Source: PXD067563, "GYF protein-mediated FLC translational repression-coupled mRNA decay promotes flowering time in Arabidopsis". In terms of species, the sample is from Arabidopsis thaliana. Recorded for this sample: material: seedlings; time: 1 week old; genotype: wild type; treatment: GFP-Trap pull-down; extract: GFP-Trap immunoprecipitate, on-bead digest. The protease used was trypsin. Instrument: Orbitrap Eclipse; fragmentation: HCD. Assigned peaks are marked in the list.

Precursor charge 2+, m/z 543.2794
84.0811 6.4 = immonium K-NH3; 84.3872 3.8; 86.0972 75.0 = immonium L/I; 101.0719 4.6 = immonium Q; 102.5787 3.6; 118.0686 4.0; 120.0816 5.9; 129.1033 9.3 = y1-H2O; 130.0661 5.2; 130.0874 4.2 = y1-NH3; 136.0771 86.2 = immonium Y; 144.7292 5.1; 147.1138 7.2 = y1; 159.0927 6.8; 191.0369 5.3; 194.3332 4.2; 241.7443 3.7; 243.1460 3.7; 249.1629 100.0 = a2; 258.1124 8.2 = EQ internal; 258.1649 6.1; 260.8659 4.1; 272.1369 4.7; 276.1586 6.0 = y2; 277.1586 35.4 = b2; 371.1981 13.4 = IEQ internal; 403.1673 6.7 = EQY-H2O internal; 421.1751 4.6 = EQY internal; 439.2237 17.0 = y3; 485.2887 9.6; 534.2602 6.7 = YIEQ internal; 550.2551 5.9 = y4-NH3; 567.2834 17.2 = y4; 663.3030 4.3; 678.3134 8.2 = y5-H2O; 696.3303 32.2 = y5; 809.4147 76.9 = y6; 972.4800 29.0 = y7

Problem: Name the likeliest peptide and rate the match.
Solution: LYIEQYEK
Probability: 99%